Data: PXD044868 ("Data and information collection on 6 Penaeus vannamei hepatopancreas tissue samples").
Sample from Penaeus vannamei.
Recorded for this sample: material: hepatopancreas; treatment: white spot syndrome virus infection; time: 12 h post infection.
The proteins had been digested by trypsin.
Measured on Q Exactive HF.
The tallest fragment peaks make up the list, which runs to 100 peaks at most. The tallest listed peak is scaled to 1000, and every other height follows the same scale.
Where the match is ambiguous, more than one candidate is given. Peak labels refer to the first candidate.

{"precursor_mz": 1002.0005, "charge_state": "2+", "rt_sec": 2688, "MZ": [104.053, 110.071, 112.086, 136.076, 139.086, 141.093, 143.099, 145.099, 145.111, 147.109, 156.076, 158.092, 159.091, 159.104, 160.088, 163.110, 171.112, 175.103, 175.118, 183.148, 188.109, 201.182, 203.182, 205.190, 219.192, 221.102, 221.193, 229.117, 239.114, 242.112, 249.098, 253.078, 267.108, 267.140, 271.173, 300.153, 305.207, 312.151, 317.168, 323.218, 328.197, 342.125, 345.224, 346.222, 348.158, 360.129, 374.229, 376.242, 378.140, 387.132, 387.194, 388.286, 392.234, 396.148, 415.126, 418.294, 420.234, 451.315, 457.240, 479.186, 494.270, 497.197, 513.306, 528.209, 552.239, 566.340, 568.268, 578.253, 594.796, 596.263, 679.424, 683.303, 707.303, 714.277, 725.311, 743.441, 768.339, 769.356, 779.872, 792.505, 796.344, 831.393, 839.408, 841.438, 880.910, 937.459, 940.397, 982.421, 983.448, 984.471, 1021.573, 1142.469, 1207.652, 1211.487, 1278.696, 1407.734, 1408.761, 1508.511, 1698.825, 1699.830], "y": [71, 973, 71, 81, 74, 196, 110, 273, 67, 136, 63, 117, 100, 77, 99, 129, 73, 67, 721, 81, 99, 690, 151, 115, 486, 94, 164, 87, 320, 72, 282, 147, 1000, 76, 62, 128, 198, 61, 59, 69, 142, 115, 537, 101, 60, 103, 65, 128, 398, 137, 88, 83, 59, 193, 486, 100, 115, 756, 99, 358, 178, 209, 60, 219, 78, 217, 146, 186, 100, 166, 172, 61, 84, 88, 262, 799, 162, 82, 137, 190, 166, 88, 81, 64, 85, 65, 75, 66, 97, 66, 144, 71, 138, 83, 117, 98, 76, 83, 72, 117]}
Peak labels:
451.315: y1
566.340: y2
679.424: y3
792.505: y4
1021.573: y6
1207.652: y7
1278.696: y8
1407.734: y9
267.108: b2
396.148: b3
497.197: b4
596.263: b5
725.311: b6
796.344: b7
982.421: b8
1211.487: b10
249.098: b2-H2O
378.140: b3-H2O
479.186: b4-H2O
578.253: b5-H2O
707.303: b6-H2O
768.339: b13-NH3++
239.114: a2
568.268: a5
300.153: int(VEA)
110.071: imm. H
159.091: imm. W
Hits: {"HEETVEAWNDLLDK[iTRAQ8plex]": "99%"}
PTMs: an iTRAQ 8-plex tag on K14
Error: -4.3 ppm
Bond coverage: 11 of 13
Neutral mass: 2001.986 Da